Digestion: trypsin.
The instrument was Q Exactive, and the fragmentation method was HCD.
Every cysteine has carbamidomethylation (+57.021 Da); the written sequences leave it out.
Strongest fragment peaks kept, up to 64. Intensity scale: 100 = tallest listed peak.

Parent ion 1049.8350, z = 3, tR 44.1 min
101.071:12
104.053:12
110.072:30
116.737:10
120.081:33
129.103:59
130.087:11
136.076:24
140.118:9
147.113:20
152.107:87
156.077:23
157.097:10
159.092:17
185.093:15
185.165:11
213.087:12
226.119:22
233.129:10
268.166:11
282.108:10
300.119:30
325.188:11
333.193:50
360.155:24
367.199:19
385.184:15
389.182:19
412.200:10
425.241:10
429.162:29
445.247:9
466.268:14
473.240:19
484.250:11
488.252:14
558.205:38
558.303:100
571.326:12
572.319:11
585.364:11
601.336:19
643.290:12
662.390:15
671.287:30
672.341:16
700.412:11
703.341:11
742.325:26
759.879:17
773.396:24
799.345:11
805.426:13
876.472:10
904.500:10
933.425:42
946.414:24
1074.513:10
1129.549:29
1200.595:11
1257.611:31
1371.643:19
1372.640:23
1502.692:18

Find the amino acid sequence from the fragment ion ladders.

Precursor record: m/z 1049.8350 | charge 3+ | neutral mass 3146.483 Da.

y series, read from the C-terminus, starting from water plus a proton (19.018):
y1 147.113: +128.095 = K
y2 333.193: +186.080 = W
y4 558.303: +225.110 = possibly P + Q (order not shown)
y5 672.341: +114.038 = N
y6 773.396: +101.055 = T
y7 933.425: +160.029 = C(+57.02)
y(n) 1129.549: +196.124 = possibly P + V (order not shown)
y(n) 1200.595: +71.046 = A
y(n) 1257.611: +57.016 = G
y(n) 1371.643: +114.032 = N
y(n) 1502.692: +131.049 = M
MH+ exceeds the last y ion by 1644.80, corresponding to an unresolved gap

Stepping through the b ions from the N-terminus, beginning from a proton (1.007):
b2 185.093: +184.086 = possibly P + S (order not shown)
b3 300.119: +115.026 = D
b4 429.162: +129.043 = E
b5 558.205: +129.043 = E
b6 671.287: +113.082 = L/I
b7 742.325: +71.038 = A
b8 799.345: +57.020 = G
b9 946.414: +147.069 = F
b10 1074.513: +128.099 = K

From b 1074.513, y 1502.692 and the neutral mass: 571.29 = an unresolved gap

Result: [184.086]DEELAGFK[571.29]MNGA[196.124]CTN[225.110]WK, incomplete where a mass is shown. I and L are not distinguished.

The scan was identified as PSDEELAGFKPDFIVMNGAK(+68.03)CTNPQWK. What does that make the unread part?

184.086: PS, 184.085 by calculation
571.29: PDFIV, 571.301 by calculation
196.124: K(+68.03), 196.121 by calculation
225.110: PQ, 225.111 by calculation
Calculated mass 3146.484 Da; observed 3146.483 Da.

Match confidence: highly likely
Explained peaks:
y4 558.303
y1-H2O 129.103
y2 333.193
y7 933.425
b5 558.205
Imm-F 120.081
y10 1257.611
b6 671.287
b3 300.119
b4 429.162
y8 1129.549
b7 742.325
PDF internal 360.155
y6 773.396
b9 946.414
y11 M+1 1372.640
PQ internal 226.119
y1 147.113
y11 1371.643
PDFI internal 473.240
y12 1502.692
Imm-W 159.092
y5 672.341
b2 185.093
FKPD internal 488.252
PD internal 213.087
a6 643.290
Imm-Q 101.071
Imm-M 104.053
AK(+68.03) internal 268.166
GAK(+68.03) internal 325.188
y9 1200.595
y1-NH3 130.087
b8 799.345
PQW internal 412.200
b3-H2O 282.108
b10 1074.513
a2 157.097